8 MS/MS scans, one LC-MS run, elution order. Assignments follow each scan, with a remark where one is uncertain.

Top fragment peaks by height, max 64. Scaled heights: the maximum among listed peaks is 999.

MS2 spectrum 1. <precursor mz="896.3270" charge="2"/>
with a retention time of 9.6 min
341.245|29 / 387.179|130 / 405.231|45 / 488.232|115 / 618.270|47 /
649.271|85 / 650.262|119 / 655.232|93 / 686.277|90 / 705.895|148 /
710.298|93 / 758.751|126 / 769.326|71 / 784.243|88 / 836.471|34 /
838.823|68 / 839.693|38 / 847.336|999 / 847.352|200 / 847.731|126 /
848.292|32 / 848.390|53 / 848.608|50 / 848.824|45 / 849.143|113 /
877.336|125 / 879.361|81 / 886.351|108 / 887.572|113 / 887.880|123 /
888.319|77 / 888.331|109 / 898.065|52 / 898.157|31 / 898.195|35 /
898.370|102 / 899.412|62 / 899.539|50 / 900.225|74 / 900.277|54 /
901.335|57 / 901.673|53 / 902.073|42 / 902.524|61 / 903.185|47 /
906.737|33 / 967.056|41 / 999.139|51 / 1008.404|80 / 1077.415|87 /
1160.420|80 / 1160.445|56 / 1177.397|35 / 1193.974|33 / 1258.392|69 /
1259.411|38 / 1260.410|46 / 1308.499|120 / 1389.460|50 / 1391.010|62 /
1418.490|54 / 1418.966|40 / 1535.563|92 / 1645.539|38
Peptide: RSEDES[Phospho]ETEDEEEK
Chance of being right: 90%
Close rivals: RS[Phospho]EDESETEDEEEK (5%)
The peaks do not settle the modification site.
Calculated mass: 1790.6367 Da | Bonds covered: 6 of 13
Peak identities (top candidate):
- y5, 649.27
- y7, 879.36
- y8, 1008.40
- b6, 784.24
- b10, 1258.39
- b12^2+, 758.75
- b13, 1645.54
- y9-98, 1077.42
- b6-98, 686.28
- b10-98, 1160.45
- precursor-98^2+, 847.34

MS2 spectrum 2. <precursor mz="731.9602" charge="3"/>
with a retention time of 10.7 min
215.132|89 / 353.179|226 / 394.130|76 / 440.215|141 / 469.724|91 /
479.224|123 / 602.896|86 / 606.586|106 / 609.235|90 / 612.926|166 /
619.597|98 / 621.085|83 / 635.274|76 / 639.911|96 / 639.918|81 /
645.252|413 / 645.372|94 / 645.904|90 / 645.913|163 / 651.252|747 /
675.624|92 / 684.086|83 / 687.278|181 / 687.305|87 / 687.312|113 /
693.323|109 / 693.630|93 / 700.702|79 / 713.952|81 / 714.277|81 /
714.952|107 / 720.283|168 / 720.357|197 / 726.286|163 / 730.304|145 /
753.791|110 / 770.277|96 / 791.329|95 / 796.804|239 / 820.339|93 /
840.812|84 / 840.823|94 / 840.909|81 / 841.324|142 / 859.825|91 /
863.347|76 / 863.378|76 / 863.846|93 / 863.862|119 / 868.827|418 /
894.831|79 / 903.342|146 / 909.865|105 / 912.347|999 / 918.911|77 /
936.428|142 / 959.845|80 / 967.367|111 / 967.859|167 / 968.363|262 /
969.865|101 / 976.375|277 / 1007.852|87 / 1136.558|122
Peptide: EIQSGSSSS[Phospho]DAEESSEDNKK
Chance of being right: 30%
Close rivals: EIQSGSS[Phospho]SSDAEESSEDNKK (30%); EIQSGSSS[Phospho]SDAEESSEDNKK (25%)
The peaks do not settle the modification site.
Peak identities (top candidate):
- y6, 720.36
- y8, 936.43
- y14^2+, 796.80
- y16^2+, 868.83
- y17^2+, 912.35
- y18^2+, 976.38
- y18^3+, 651.25
- y15-98^2+, 791.33
- y16-18^2+, 859.83
- y17-18^2+, 903.34
- y18-18^2+, 967.37
- y18-17^2+, 967.86
- b3-18, 353.18
- b4-18, 440.22
- precursor-17^3+, 726.29
- y18-17^2+ isotope, 968.36

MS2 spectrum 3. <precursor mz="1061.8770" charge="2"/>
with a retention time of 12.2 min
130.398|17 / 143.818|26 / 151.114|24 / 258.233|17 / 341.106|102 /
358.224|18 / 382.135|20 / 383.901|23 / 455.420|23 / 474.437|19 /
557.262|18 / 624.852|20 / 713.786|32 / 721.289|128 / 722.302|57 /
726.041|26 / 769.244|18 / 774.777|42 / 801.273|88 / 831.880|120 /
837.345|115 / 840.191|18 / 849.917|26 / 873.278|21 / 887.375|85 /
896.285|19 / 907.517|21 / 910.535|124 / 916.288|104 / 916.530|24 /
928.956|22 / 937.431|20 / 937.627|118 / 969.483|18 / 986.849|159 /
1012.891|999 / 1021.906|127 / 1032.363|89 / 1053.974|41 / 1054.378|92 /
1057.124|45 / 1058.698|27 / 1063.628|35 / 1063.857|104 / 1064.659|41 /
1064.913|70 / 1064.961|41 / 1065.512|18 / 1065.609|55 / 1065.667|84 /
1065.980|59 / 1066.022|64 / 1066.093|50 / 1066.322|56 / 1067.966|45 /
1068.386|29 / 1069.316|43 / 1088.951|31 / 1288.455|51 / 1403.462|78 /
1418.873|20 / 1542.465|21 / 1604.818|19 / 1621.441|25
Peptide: [Gln->pyro-Glu]-QNGSNDSDRYSDNEEDS[Phospho]K
Chance of being right: 25%
Close rivals: [Gln->pyro-Glu]-QNGSNDSDRYS[Phospho]DNEEDSK (20%); [Gln->pyro-Glu]-QNGSNDS[Phospho]DRYSDNEEDSK (10%)
The peaks do not settle the modification site.
Peak identities (top candidate):
- y7, 916.29
- b8, 801.27
- y12-98^2+, 713.79
- b14-17^2+, 774.78
- precursor-98^2+, 1012.89

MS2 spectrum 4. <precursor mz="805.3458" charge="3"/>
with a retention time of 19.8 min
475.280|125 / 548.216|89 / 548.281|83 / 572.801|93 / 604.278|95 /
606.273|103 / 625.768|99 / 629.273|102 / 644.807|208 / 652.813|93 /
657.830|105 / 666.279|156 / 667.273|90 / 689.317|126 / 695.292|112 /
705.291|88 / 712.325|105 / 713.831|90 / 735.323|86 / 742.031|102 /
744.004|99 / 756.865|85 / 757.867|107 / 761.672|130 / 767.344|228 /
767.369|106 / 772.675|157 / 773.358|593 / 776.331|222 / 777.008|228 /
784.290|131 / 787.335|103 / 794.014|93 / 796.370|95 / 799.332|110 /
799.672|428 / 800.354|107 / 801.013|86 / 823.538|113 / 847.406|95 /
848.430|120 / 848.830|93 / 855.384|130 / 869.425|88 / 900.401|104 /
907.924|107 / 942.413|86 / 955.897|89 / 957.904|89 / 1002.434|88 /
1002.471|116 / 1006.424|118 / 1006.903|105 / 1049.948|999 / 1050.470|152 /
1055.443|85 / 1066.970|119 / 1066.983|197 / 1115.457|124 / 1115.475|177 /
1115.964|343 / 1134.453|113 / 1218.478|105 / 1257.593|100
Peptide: SPMSTNSSVHTGS[Phospho]DVEQDAEKK
Chance of being right: 55%
Close rivals: SPMSTNSSVHT[Phospho]GSDVEQDAEKK (25%); SPMSTNSS[Phospho]VHTGSDVEQDAEKK (5%)
The peaks do not settle the modification site.
Peak identities (top candidate):
- y4, 475.28
- y7, 847.41
- y15^2+, 855.38
- y17^2+, 955.90
- y18^2+, 1006.42
- y19^2+, 1049.95
- y20^2+, 1115.48
- y21^3+, 776.33
- b7, 705.29
- b16^2+, 848.83
- b21^2+, 1134.45
- y12-98^2+, 644.81
- b15-98^2+, 735.32
- precursor-98^3+, 772.68
- precursor-18^3+, 799.33
- precursor-17^3+, 799.67

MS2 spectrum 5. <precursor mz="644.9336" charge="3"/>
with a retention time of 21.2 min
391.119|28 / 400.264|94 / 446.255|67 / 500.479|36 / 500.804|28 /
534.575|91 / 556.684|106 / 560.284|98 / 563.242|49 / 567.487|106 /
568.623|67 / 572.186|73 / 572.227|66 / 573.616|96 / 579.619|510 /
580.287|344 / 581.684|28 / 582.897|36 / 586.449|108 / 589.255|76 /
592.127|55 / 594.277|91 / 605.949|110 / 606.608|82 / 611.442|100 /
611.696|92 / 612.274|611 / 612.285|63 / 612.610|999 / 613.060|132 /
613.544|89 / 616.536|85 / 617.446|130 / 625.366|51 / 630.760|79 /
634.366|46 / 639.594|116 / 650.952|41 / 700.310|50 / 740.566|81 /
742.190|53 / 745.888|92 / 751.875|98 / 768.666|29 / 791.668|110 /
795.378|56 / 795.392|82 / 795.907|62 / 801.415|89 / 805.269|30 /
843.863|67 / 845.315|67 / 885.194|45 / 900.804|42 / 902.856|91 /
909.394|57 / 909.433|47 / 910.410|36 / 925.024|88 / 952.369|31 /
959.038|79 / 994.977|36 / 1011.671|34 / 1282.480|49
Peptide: DMS[Phospho]LKDSGSDLS[Phospho]HRPK
Chance of being right: 35%
Close rivals: DMS[Phospho]LKDSGS[Phospho]DLSHRPK (20%); DMS[Phospho]LKDS[Phospho]GSDLSHRPK (10%); DMSLKDSGS[Phospho]DLS[Phospho]HRPK (10%)
The peaks do not settle the modification site.
Peak identities (top candidate):
- y3, 400.26
- y14^2+, 843.86
- y15^2+, 909.39
- b14^2+, 845.32
- y11-18^2+, 630.76
- precursor-98^3+, 612.27
- precursor-98^3+ isotope, 612.61

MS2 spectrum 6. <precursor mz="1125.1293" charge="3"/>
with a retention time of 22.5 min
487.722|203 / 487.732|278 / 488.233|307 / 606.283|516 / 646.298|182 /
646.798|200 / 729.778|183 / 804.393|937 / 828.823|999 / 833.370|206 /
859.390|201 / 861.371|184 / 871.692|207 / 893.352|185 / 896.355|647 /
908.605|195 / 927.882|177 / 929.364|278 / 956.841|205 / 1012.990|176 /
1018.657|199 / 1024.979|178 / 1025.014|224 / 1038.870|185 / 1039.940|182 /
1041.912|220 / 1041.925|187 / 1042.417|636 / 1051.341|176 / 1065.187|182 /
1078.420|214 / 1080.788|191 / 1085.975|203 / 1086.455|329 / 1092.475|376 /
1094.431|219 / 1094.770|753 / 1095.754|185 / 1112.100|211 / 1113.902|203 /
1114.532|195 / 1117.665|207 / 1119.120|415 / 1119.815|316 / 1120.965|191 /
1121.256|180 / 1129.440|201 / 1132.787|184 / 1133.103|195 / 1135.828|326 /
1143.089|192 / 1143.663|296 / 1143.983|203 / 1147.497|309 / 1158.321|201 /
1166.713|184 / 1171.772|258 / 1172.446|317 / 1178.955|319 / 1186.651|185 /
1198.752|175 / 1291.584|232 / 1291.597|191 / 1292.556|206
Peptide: QPGSTAQYDAGAGSPEAEPTDSDS[Phospho]PPSSSADASR
Chance of being right: 35%
Close rivals: QPGSTAQYDAGAGSPEAEPTDS[Phospho]DSPPSSSADASR (10%); QPGSTAQYDAGAGSPEAEPTDSDSPPS[Phospho]SSADASR (5%); QPGSTAQYDAGAGSPEAEPTDSDSPPSS[Phospho]SADASR (5%)
The peaks do not settle the modification site.
Peak identities (top candidate):
- y6, 606.28
- y10^2+, 487.73
- y14^2+, 729.78
- y16^2+, 828.82
- y17^2+, 893.35
- y20^2+, 1041.91
- b8, 833.37
- b12, 1147.50
- y9-18, 859.39
- precursor-98^3+, 1092.48
- precursor-18^3+, 1119.12
- y10^2+ isotope, 488.23

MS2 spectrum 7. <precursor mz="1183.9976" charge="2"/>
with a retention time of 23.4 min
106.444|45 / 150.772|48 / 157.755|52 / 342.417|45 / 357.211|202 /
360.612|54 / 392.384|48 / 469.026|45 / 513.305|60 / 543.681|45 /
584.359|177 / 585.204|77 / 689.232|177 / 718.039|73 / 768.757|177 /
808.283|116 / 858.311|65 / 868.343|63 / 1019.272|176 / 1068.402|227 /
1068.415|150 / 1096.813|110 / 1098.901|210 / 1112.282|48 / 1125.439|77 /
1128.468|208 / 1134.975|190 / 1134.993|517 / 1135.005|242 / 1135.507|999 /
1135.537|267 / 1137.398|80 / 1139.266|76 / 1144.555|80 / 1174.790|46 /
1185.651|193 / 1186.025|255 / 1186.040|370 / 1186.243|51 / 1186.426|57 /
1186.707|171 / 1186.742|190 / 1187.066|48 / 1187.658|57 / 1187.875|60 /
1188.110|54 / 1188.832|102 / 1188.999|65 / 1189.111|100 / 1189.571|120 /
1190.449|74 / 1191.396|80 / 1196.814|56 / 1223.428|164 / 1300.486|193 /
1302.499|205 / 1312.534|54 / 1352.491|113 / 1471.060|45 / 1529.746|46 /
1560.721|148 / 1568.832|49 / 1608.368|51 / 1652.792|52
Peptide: S[Phospho]VSESHTSC[Carbamidomethyl]PAESASDAAPLQR
Chance of being right: 50%
Peak identities:
- y4, 513.31
- y5, 584.36
- y11, 1144.56
- b7, 808.28
- b11, 1223.43
- b12, 1352.49
- b6-18, 689.23
- precursor-98^2+, 1135.01

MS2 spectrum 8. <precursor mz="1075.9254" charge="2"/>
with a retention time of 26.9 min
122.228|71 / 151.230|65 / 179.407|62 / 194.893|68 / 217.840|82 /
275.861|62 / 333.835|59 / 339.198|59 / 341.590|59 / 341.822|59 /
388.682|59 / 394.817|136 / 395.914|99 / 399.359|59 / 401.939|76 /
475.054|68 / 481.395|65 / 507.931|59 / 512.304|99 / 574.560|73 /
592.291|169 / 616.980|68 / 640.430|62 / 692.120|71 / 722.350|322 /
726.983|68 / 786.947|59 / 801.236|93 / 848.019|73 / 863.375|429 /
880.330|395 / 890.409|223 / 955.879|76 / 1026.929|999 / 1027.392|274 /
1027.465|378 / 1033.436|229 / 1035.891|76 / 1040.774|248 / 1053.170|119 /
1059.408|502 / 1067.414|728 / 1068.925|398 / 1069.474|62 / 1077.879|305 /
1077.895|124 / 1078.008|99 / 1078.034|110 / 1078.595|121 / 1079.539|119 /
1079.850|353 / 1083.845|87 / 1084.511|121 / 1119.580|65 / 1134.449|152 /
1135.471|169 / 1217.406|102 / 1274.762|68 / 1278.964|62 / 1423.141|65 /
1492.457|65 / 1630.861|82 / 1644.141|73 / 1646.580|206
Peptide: DYLLSES[Phospho]EDEGDNDGERK
Chance of being right: 85%
Calculated mass: 2149.8325 Da | Bonds covered: 5 of 17 | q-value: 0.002
Peak identities:
- y8, 890.41
- y10, 1134.45
- y14, 1646.58
- y15^2+, 880.33
- b5, 592.29
- precursor-98^2+, 1026.93
- precursor-17^2+, 1067.41

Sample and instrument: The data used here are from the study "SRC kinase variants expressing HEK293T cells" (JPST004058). The origin of the sample is Homo sapiens. Conditions of this sample: strain: HEK293T; material: cell lysate; extract: TiO2 phosphopeptide enrichment. Proteins were proteolysed with trypsin.